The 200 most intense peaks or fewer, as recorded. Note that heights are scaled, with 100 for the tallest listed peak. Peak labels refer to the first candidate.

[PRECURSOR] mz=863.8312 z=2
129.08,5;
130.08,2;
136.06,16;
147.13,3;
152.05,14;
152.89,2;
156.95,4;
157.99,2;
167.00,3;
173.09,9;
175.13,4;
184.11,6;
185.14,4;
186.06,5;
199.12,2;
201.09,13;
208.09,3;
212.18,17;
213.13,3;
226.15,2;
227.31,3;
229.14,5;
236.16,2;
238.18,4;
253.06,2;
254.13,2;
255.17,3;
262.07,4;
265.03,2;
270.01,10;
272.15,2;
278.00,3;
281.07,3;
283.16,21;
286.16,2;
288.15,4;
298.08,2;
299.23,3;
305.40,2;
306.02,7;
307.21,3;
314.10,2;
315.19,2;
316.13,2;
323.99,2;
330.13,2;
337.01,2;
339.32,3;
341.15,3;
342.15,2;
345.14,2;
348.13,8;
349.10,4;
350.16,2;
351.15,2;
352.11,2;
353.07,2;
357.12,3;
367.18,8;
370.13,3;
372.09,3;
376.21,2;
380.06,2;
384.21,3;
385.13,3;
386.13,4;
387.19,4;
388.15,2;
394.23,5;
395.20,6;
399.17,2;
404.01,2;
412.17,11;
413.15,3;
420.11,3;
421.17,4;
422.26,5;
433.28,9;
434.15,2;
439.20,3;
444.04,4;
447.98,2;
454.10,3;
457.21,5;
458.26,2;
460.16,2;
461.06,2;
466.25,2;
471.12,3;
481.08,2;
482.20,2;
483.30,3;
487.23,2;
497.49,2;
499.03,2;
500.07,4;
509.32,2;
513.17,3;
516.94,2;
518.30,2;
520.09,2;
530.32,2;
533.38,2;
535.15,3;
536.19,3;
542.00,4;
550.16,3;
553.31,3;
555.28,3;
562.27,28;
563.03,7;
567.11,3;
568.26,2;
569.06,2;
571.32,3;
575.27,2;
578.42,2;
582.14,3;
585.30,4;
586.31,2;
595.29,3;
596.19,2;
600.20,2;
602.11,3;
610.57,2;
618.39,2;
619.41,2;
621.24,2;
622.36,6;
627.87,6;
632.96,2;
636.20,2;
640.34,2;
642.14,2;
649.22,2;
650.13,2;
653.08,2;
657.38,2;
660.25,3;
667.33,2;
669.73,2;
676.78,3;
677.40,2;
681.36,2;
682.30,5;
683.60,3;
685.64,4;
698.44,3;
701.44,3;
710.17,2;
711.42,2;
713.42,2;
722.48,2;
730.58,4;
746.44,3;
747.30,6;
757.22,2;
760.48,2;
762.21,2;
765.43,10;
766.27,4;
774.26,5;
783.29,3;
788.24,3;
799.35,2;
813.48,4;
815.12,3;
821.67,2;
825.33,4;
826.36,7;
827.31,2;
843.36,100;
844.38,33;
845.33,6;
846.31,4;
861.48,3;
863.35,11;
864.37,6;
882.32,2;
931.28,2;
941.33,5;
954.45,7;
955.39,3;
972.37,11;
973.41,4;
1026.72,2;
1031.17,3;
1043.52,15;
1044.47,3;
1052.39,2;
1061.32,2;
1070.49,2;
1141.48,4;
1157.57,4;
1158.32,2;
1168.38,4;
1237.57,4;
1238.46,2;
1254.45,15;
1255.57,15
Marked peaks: y8-H3PO4 = 843.36, y7 = 844.38, y5 = 562.27, y12-H3PO4 = 1254.45, y10-H3PO4 = 1043.52, b2 = 201.09, y9-H3PO4 = 972.37, y4 = 433.28, a2 = 173.09, y7-H2O = 826.36, y7 M+1 = 845.33, y1 = 175.13, y9-H3PO4 M+1 = 973.41, y11-H3PO4 = 1157.57, y10 = 1141.48, b3 = 288.15, y10-H3PO4 M+1 = 1044.47, y7-H3PO4 = 746.44, b7 = 657.38, y3 = 376.21, y4 M+1 = 434.15
Proposed sequence: AESSPNAEPS[Phospho]DEGNSR
Reliability: almost certain
Alternative assignments: none close
Precursor error: -0.0 ppm
Share of listed intensity explained: 31%
Backbone bonds with an ion: 9 of 15
Source protein: SPARC-like protein 1 (Sparcl1, P70663)
Residues: 397-412
Precursor neutral mass: 1725.648 Da
Residues the ladder does not order: A1-E2, S4-N6, E8-P9, S10-D11, N14-S15

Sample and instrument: Origin (species): Mus musculus. Instrument | Orbitrap Fusion Lumos. Fragment masses are of low resolution, good to about 0.5 m/z.